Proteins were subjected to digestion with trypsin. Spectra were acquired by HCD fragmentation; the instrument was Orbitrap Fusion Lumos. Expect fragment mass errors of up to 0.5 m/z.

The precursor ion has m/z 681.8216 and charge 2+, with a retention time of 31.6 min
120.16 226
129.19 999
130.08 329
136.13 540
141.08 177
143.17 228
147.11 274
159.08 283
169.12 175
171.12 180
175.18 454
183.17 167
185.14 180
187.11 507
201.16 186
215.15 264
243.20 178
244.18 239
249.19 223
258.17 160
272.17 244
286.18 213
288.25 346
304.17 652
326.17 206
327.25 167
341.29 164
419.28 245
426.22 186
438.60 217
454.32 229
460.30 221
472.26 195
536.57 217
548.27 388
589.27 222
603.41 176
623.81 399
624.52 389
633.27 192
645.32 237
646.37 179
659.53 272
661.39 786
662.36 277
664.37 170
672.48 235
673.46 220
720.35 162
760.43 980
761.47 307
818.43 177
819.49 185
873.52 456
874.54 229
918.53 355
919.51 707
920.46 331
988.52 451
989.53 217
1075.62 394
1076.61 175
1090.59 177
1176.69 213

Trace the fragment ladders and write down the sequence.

A neutral mass of 1361.629 Da follows from the precursor at m/z 681.8216 with charge 2+.

From the C-terminus, the y series, with water plus one proton (19.018) as its origin:
y1 175.18: +156.16 = R
y2 304.17: +128.99 = E
y3 419.28: +115.11 = D
y4 548.27: +128.99 = E
y5 661.39: +113.12 = L/I
y6 760.43: +99.04 = V
y7 873.52: +113.09 = L/I
y8 988.52: +115.00 = D
y9 1075.62: +87.10 = S
y10 1176.69: +101.07 = T
The whole peptide (MH+) lies 185.95 above the last y ion, matching tentatively W, or A + D, or E + G, or S + V, order unknown

The b series is read from the N-terminus and starts from a proton (1.007):
b? 187.11: +186.10 = tentatively W, or A + D, or E + G, or S + V, order unknown
b? 288.25: +101.14 = T
b? 603.41: +315.16 = tentatively E + W, order unknown

Result: [186.10 Da]TSDLVLEDER, incomplete where a mass is shown. L = Leu or Ile.

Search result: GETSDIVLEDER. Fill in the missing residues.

Gap 186.10 -> GE (186.064)
The whole peptide comes to 1361.631 Da, against 1361.629 measured.

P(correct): 99%
Ions assigned:
- a2+, 159.08
- b2-H2O+, 169.12
- y1+, 175.18
- b2+, 187.11
- y2-H2O+, 286.18
- b3+, 288.25
- y2+, 304.17
- y3+, 419.28
- b5-H2O+, 472.26
- y4+, 548.27
- b6+, 603.41
- y5+, 661.39
- y5+ 13C, 662.36
- y6+, 760.43
- y6+ 13C, 761.47
- y7+, 873.52
- y7+ 13C, 874.54
- y8+, 988.52
- y8+ 13C, 989.53
- y9+, 1075.62
- y9+ 13C, 1076.61
- y10+, 1176.69